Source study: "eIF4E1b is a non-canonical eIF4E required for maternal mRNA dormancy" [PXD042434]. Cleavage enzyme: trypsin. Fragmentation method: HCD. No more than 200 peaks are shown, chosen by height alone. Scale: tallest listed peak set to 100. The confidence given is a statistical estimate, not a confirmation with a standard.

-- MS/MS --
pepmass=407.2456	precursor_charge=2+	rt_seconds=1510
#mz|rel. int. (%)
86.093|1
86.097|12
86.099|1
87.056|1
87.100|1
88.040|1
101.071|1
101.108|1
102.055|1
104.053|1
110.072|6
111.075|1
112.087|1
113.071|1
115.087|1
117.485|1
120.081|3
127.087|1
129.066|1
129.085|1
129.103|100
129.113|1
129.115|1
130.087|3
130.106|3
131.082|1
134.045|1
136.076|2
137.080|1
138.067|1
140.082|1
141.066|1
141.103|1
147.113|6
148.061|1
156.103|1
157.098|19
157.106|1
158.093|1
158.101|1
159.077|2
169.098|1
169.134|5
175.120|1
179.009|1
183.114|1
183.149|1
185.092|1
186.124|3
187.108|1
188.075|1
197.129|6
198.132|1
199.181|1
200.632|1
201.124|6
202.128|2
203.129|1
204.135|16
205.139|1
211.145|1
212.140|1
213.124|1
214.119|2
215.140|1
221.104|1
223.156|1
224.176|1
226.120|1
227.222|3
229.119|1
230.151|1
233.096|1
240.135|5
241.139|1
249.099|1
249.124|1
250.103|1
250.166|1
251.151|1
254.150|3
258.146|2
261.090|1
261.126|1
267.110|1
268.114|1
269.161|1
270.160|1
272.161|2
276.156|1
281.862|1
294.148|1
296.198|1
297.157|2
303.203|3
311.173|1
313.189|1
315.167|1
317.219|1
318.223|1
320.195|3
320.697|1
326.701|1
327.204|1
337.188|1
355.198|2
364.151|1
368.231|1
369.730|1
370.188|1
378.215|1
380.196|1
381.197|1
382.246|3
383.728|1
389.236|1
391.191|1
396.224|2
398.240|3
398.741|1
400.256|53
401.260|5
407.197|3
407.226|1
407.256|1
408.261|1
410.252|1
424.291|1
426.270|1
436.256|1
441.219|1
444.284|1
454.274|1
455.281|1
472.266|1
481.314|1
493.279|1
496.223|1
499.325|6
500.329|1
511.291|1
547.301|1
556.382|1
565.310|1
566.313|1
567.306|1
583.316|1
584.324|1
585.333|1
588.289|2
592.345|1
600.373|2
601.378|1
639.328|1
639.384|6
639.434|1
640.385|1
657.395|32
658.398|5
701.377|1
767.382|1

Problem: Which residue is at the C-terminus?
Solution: That is lysine (K).

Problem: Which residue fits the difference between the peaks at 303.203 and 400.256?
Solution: Observed difference: 97.053. Matching residue: proline (P). Residue mass: 97.053.

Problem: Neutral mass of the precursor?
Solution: 812.477 Da = 2 × (m/z − 1.00728).

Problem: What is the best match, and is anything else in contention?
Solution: {"GVGTVPVGK": "99%"}

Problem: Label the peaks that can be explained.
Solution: 101.11 imm K, 129.10 a2, 130.09 y1-NH3, 131.08 GT-CO internal, 141.07 GT-H2O internal, 147.11 y1, 157.10 b2, 158.10 b2 isotope, 159.08 GT internal, 169.13 VP-CO internal, 183.11 TV-H2O internal, 186.12 a3, 187.11 y2-NH3, 197.13 VP internal, 198.13 VP internal isotope, 200.63 y4 2+, 201.12 TV internal, 202.13 TV internal isotope, 203.13 TV internal 2nd isotope, 204.14 y2, 205.14 y2 isotope, 214.12 b3, 240.14 VGT-H2O internal, 241.14 VGT-H2O internal isotope, 250.17 y5 2+, 254.15 PVG internal, 258.15 VGT internal, 296.20 VPV internal, 297.16 b4-H2O, 303.20 y3, 315.17 b4, 320.20 y7-H2O 2+, 320.70 y7-H2O 2+ isotope, 355.20 GTVP internal, 369.73 y8-H2O 2+, 382.25 y4-H2O, 396.22 b5-H2O, 398.24 precursor-H2O 2+, 398.74 precursor-H2O 2+ isotope, 400.26 y4, 401.26 y4 isotope, 493.28 b6-H2O, 499.33 y5, 500.33 y5 isotope, 511.29 b6, 592.35 b7-H2O, 600.37 y6, 601.38 y6 isotope, 639.38 y7-H2O, 640.39 y7-H2O isotope, 657.40 y7, 658.40 y7 isotope

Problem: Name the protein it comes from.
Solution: Elongation factor 1-alpha (eef1a1l3, Q7ZWA1), residues 283 to 291.

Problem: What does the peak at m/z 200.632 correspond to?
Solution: The ion y4 2+ gives the peak at m/z 200.632; it corresponds to the last 4 residues (PVGK), charge 2+.